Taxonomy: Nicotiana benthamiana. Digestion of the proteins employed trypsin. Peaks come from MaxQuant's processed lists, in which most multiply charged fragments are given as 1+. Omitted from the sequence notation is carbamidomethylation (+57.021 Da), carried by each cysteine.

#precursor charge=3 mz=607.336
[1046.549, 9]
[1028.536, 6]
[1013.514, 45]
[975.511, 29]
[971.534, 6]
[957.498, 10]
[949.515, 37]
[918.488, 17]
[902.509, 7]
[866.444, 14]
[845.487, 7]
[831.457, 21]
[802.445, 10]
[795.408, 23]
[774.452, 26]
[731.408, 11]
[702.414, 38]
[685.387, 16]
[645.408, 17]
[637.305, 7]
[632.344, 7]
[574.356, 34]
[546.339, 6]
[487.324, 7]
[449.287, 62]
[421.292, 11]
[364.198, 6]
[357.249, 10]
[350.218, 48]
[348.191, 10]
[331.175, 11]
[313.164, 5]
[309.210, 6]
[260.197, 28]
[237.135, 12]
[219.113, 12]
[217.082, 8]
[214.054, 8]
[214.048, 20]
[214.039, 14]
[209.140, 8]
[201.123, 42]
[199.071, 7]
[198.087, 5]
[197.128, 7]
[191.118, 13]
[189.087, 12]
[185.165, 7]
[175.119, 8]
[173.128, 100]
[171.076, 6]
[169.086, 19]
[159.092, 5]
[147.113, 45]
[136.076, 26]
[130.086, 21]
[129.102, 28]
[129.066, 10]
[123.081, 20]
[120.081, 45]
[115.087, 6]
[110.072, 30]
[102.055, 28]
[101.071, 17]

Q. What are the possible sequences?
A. LVHVPVEAGSEQSNLLK (prob. 99%)

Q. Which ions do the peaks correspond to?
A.
- 101.071: imm Q
- 102.055: imm E
- 110.072: imm H
- 129.066: internal AG
- 129.102: y1-H2O
- 130.086: y1-NH3
- 147.113: y1
- 185.165: a2
- 189.087: internal SE-CO
- 197.128: internal VP
- 199.071: internal SE-H2O
- 209.140: internal VH-CO
- 217.082: internal SE
- 237.135: internal VH
- 260.197: y2
- 350.218: b3
- 421.292: a4
- 449.287: b4
- 487.324: y4
- 546.339: b5
- 574.356: y5
- 645.408: b6
- 685.387: y6-NH3
- 702.414: y6
- 774.452: b7
- 831.457: y7
- 845.487: b8
- 902.509: b9
- 918.488: y8
- 957.498: y9-H2O
- 971.534: b10-H2O
- 975.511: y9
- 1028.536: y10-H2O
- 1046.549: y10

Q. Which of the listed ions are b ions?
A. b3, b4, b5, b6, b7, b8 and b9.